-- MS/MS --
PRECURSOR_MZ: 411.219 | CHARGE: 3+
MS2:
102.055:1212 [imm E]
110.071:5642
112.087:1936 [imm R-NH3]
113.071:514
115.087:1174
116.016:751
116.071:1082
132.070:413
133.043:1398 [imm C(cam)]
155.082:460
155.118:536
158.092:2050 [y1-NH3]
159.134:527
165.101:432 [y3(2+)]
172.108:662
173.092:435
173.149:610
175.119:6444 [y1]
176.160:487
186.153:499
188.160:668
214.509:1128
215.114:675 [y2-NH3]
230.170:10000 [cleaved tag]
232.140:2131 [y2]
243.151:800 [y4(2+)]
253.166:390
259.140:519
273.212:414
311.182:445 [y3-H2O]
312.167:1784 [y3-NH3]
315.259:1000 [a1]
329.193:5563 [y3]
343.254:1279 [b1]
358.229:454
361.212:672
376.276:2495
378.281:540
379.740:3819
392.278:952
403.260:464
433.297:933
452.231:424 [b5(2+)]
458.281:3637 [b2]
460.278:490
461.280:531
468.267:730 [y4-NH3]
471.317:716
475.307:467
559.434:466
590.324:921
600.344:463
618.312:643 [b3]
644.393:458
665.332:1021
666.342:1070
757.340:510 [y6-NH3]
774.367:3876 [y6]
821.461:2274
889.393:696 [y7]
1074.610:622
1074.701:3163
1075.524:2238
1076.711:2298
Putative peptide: (tmt)-LDC(cam)ERPGR (confidence 99%)
Molecular formula: C47[13C]4H87N16[15N]O16S; Calculated monoisotopic mass: 1230.6342 Da; Intensity explained: 52%; Bonds covered: 7 of 7; Neutral mass: 1230.635 Da

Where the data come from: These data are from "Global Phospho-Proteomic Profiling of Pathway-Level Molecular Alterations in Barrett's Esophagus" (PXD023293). This sample is of Homo sapiens origin. The sample: material: esophageal biopsy; multiplexed: Barrett's esophagus, paired adjacent normal and non-Barrett's control biopsies. Digested with trypsin. Instrument: Q Exactive HF-X. Where isotope peaks gave a fragment's charge, it was converted to its singly charged m/z.